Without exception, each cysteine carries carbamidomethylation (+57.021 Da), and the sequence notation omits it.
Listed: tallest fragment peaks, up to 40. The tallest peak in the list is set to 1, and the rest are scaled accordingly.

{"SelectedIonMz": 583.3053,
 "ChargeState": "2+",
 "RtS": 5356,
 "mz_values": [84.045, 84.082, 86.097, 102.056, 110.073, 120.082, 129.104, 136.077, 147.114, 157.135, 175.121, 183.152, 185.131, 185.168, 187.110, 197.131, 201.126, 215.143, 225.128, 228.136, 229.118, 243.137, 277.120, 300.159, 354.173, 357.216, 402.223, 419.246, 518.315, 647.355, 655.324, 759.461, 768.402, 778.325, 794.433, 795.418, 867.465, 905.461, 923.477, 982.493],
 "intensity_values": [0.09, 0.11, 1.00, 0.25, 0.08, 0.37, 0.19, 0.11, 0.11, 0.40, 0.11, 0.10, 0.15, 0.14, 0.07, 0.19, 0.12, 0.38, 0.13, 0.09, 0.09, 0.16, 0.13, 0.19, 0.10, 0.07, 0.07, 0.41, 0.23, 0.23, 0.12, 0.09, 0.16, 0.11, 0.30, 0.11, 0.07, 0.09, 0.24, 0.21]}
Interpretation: ELEFEVPFR - confident, 99%
Mods: none; Explained intensity: 61%; Cleavages seen: 6 of 8; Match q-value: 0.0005; Protein match: FACT complex subunit SPT16 (SUPT16H, Q9Y5B9); Location: 794-802; Taxon: Homo sapiens; Neutral mass: 1164.596 Da; Peptide ends: one end was not made by the enzyme
Identified fragments: 84.045 = imm. E-H2O; 86.097 = imm. L/I; 102.056 = a1; 120.082 = imm. F; 175.121 = y1; 197.131 = internal VP; 215.143 = a2; 225.128 = b2-H2O; 243.137 = b2; 277.120 = internal EF; 354.173 = b3-H2O; 402.223 = y3-NH3; 419.246 = y3; 518.315 = y4; 647.355 = y5; 794.433 = y6; 905.461 = y7-H2O; 923.477 = y7

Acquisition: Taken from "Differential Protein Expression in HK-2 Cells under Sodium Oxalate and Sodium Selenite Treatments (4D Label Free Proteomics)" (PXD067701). The material is from Homo sapiens. Sample details: strain: HK-2; material: cells. The enzyme used for digestion was trypsin. The spectra come from Q Exactive, and fragmentation was by HCD.